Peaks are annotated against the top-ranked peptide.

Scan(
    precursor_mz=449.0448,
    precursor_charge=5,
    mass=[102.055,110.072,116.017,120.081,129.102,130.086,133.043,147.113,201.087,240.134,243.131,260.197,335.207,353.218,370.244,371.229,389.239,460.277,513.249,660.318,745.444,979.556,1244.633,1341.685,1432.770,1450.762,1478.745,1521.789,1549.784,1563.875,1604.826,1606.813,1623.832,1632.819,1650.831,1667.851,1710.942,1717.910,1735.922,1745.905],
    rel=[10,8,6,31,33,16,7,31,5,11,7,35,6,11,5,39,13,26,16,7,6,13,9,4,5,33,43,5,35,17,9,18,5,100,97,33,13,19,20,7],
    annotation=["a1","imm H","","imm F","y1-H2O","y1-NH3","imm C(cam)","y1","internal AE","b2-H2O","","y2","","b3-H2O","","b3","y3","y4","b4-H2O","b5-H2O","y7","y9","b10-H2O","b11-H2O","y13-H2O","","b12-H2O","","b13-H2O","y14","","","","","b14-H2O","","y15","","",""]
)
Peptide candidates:
1) EKLC[Carbamidomethyl]FLDKVEPHATIAEIK, probability 0.99
Elemental formula: C101H165N25O30S
Monoisotopic mass: 2240.1875 Da
Precursor error: +0.1 ppm
Matched intensity: 66%
Bonds covered: 9 of 18
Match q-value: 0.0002
Species: Homo sapiens
Precursor neutral mass: 2240.188 Da

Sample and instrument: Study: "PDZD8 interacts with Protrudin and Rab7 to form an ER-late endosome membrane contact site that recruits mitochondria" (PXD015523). The sample under study is from Homo sapiens. The protease here was trypsin. Instrument used: Q Exactive Plus. Where isotope peaks gave a fragment's charge, it was converted to its singly charged m/z.